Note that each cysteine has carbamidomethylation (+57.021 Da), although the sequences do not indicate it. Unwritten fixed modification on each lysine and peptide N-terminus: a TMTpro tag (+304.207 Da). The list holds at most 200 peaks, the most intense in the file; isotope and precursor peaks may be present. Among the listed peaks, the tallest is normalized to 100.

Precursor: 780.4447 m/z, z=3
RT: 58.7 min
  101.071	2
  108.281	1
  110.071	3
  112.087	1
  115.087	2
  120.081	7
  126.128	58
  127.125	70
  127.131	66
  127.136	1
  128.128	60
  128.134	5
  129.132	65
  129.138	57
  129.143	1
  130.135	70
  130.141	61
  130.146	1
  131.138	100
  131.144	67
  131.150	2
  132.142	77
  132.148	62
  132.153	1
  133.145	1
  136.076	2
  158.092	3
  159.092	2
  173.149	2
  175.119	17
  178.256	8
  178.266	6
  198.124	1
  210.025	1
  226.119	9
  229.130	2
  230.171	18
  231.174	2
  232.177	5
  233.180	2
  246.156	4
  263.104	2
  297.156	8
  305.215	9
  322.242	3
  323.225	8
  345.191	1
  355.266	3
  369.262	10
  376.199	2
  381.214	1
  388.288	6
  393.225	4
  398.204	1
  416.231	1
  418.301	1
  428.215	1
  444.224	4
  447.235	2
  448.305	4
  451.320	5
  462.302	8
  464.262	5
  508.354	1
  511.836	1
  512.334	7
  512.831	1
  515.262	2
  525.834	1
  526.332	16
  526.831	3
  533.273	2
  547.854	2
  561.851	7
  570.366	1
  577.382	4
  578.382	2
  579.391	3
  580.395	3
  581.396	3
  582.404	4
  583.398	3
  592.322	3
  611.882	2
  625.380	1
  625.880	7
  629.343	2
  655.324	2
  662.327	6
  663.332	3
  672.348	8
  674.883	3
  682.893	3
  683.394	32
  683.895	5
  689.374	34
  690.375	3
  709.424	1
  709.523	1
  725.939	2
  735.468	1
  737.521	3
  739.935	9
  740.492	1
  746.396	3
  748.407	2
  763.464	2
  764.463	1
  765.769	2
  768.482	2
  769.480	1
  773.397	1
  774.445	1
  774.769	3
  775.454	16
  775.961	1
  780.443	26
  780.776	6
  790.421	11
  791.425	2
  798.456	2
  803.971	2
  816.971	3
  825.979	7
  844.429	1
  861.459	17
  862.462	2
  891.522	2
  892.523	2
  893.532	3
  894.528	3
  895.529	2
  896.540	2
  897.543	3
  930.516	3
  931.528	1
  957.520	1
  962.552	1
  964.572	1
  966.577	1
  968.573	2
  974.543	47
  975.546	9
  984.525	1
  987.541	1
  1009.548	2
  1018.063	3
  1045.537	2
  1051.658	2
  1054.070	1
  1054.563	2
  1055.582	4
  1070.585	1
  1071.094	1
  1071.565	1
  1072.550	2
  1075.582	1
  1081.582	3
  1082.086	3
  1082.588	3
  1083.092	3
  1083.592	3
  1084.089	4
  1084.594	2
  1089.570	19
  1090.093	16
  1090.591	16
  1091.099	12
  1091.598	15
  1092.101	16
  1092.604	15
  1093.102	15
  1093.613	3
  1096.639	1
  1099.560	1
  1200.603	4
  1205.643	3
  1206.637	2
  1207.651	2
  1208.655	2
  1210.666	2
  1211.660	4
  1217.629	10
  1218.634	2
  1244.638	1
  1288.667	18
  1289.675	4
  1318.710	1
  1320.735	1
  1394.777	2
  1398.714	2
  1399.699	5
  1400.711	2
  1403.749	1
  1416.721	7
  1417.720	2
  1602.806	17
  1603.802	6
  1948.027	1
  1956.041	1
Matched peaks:
- y1, 175.119
- y2, 246.156
- y3, 393.225
- y4, 464.262
- y5, 592.322
- y6, 689.374
- y6++, 345.191
- y7, 790.421
- y8, 861.459
- y9, 974.543
- y10, 1089.570
- y11, 1217.629
- y12, 1288.667
- y13, 1416.721
- y14, 1602.806
- b1, 737.521
- b1++, 369.262
- b2++, 462.302
- b3, 1051.658
- b3++, 526.332
- b4++, 561.851
- b5++, 625.880
- b6++, 683.394
- b7++, 739.935
- b8++, 775.454
- b9++, 825.979
- y1-NH3, 158.092
- y2-NH3, 229.130
- y3-NH3, 376.199
- y4-NH3, 447.235
- y6-NH3, 672.348
- y7-NH3, 773.397
- y8-NH3, 844.429
- y9-NH3, 957.520
- y10-H2O, 1071.565
- y10-NH3, 1072.550
- y11-NH3, 1200.603
- y13-H2O, 1398.714
- y13-NH3, 1399.699
- b6-NH3++, 674.883
- b9-H2O++, 816.971
- a1, 709.523
- prec-H2O+++, 774.445
- prec-NH3+++, 774.769
- prec+++, 780.443
- int PQ-CO, 198.124
- int PQ, 226.119
- int PQA, 297.156
- int ATPQ, 398.204
- int AQDL, 428.215
- int PQAF, 444.224
- int PQAFA, 515.262
- imm. Q, 101.071
- imm. R-NH3, 112.087
- imm. F, 120.081
- imm. W, 159.092
- cleaved tag, 305.215
- reporter ion, 126.128
- reporter ion, 127.125
- reporter ion, 127.131
- reporter ion, 127.136
- reporter ion, 128.128
- reporter ion, 128.134
- reporter ion, 129.132
- reporter ion, 129.138
- reporter ion, 129.143
- reporter ion, 130.135
- reporter ion, 130.141
- reporter ion, 130.146
- reporter ion, 131.138
- reporter ion, 131.144
- reporter ion, 131.150
- reporter ion, 132.142
- reporter ion, 132.148
- reporter ion, 132.153
- reporter ion, 133.145
- b3++ iso1, 526.831
- b6++ iso1, 683.895
- y6 iso1, 690.375
- b8++ iso1, 775.961
- prec+++ iso1, 780.776
- y7 iso1, 791.425
- y8 iso1, 862.462
- y9 iso1, 975.546
- y11 iso1, 1218.634
- y12 iso1, 1289.675
- y13-NH3 iso1, 1400.711
- y13 iso1, 1417.720
- y14 iso1, 1603.802
Match: KWQAQDLATPQAFAR (prob. 0.99)
Formula: C94[13C]14H169N25[15N]4O28
Theoretical neutral mass: 2338.3043 Da
Bond coverage: 14 of 14
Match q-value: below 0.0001
Measured neutral mass: 2338.312 Da

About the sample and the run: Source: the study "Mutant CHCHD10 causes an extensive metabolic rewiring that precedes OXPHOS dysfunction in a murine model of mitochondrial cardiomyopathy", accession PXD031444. Sample organism: Mus musculus. The sample: material: heart. The protease used was trypsin. Instrument and fragmentation method: Orbitrap Fusion Lumos, HCD.